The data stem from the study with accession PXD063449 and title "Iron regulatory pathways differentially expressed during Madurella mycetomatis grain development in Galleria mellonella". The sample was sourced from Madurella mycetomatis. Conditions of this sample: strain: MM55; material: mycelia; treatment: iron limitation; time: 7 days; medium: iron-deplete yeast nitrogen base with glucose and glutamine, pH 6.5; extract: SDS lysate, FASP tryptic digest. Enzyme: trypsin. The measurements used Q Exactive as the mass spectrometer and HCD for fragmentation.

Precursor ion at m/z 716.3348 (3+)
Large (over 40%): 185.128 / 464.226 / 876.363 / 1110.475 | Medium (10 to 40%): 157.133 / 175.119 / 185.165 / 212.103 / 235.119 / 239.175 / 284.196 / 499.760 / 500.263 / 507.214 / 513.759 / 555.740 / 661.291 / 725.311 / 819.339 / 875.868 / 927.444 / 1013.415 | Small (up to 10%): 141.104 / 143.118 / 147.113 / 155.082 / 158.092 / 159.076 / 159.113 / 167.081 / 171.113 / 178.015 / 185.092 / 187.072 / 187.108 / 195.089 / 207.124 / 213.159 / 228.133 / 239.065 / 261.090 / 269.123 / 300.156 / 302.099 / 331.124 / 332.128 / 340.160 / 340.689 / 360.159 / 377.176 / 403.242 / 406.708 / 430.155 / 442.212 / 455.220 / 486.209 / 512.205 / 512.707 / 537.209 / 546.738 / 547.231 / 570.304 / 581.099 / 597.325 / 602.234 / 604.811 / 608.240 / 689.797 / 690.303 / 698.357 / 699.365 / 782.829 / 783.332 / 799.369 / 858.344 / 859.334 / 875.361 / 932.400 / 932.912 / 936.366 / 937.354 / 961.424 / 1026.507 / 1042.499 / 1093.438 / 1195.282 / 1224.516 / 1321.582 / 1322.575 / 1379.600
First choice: LAVIGEDAGPNPHGPNAC[Carbamidomethyl]SDR
Assignment confidence: very strong
PTMs: carbamidomethylation on C18
Mass error: -1.7 ppm
Intensity explained: 68%
Bond coverage: 16 of 20
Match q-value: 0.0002
Protein match: Beta-glucosidase cel3A (MMYC01_203189, A0A175WCP3)
Taxon: Madurella mycetomatis
Precursor neutral mass: 2145.983 Da
Peptide ends: one end was not made by the enzyme
Annotated peaks:
- internal-AV-CO, 143.118
- internal-GP, 155.082
- a(2), 157.133
- y(1)-NH3, 158.092
- internal-GE-CO, 159.076
- internal-AV, 171.113
- y(1), 175.119
- b(2), 185.128
- internal-VI-CO, 185.165
- internal-GE, 187.072
- internal-HG, 195.089
- internal-PH-CO, 207.124
- internal-PN, 212.103
- internal-VI, 213.159
- internal-PH, 235.119
- internal-GPN, 269.123
- b(3), 284.196
- internal-IGE, 300.156
- internal-GED, 302.099
- internal-AGPN, 340.160
- y(3), 377.176
- y(9)++, 507.214
- y(4), 537.209
- y(10)-H2O++, 546.738
- y(10)-NH3++, 547.231
- y(10)++, 555.740
- y(5), 608.240
- y(12)++, 661.291
- y(13)++, 689.797
- y(13)++ isotope, 690.303
- y(14)++, 725.311
- y(15)++, 782.829
- y(15)++ isotope, 783.332
- y(7), 819.339
- y(8)-H2O, 858.344
- y(8)-NH3, 859.334
- y(17)++, 875.868
- y(8), 876.363
- y(18)++, 932.400
- y(9), 1013.415
- y(10)-NH3, 1093.438
- y(10), 1110.475
- y(11), 1224.516
- y(12), 1321.582
- y(12) isotope, 1322.575